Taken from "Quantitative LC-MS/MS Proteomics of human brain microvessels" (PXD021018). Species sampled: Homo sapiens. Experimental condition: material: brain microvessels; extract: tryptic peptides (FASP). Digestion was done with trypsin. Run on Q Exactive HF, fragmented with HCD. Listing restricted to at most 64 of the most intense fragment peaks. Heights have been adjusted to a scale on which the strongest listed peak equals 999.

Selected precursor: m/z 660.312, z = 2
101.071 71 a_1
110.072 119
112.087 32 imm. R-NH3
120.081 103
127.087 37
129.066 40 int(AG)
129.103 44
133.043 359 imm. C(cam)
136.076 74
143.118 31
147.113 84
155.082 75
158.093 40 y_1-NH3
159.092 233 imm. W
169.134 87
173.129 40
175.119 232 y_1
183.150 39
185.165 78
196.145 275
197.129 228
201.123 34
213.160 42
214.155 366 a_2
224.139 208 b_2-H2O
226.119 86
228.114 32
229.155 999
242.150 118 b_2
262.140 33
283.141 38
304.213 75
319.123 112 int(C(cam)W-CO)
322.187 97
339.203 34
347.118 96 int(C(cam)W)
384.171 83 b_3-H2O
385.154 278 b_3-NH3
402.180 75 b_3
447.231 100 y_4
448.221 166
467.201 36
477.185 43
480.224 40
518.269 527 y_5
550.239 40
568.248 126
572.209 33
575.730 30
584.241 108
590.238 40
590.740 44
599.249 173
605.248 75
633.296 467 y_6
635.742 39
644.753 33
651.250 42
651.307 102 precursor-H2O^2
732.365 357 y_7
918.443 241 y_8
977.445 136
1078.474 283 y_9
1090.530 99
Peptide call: QLC(cam)WVDAGTNR - firm
Modified residues: carbamidomethylation on C3
Chemical formula: C55H86N18O18S
Calculated mass: 1318.6088 Da
Share of listed intensity explained: 52%
Bond coverage: 7 of 10
Protein: Nidogen-1 (NID1, P14543)
Peptide ends: one end was not made by the enzyme